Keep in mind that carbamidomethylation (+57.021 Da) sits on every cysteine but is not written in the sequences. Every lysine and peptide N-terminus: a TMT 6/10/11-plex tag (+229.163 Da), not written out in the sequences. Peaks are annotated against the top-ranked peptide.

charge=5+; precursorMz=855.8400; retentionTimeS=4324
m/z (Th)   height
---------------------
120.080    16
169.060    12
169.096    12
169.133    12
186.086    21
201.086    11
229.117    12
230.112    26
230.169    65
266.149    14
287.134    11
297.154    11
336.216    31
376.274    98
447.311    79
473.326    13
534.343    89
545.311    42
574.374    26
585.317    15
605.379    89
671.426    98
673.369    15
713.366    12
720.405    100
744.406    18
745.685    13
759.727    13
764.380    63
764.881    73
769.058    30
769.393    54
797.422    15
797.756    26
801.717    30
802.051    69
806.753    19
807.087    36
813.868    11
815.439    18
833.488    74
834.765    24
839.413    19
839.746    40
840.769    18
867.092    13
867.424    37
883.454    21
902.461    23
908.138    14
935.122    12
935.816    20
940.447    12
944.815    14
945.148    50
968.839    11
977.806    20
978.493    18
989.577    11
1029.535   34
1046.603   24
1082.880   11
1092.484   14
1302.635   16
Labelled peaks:
ion	m/z
y1	376.274
y2	447.311
y3	534.343
y4	605.379
y5	720.405
y6	833.488
y8	989.577
y9	1046.603
y30³⁺	1082.880
b3	545.311
b5	673.369
b6	744.406
b7	815.439
b9	1029.535
b12	1302.635
b20³⁺	745.685
b22³⁺	801.717
b23³⁺	839.413
b14-H3PO4²⁺	764.380
int. AP	169.096
int. QG	186.086
int. AE	201.086
int. LD	229.117
int. TQ	230.112
int. TQG	287.134
intact tag	230.169
b14-H3PO4²⁺ 13C	764.881
b22³⁺ 13C	802.051
b23³⁺ 13C	839.746
First choice: SLDGAAAVDSADRS[Phospho]PRPTSAPAITQGQVAEGGVLDASAK
Estimated probability: 0.75
Neutral mass: 4274.164 Da

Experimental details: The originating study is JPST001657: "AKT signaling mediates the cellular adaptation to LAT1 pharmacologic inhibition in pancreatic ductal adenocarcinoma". Sample from Homo sapiens. Proteins were cut into peptides with trypsin. Acquisition was done on Q Exactive.